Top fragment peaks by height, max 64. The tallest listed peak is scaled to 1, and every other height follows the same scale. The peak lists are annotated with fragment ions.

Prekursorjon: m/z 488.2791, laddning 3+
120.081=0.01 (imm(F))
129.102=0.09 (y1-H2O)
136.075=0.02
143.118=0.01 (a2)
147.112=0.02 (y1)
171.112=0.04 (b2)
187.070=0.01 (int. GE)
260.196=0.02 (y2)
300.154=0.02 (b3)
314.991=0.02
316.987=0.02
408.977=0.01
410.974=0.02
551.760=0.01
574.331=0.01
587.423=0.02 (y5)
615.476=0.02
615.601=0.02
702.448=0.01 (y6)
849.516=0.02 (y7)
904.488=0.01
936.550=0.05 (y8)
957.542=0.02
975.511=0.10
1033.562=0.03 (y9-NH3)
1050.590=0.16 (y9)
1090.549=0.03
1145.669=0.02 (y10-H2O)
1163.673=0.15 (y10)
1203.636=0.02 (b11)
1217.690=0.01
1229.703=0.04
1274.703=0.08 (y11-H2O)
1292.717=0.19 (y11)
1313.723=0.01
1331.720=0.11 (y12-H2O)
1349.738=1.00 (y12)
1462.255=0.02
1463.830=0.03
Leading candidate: LGEINSFDKAKLK
Probability: 99%
Mods: none
Error: -2.5 ppm
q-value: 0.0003
From protein: Thymosin beta-10 (TMSB10, P21752)
Protein positions: 7-19
Order taken from the database: K9-K11

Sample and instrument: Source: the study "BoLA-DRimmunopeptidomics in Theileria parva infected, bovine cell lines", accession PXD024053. organism=Bos taurus. There was no protease digestion in this experiment.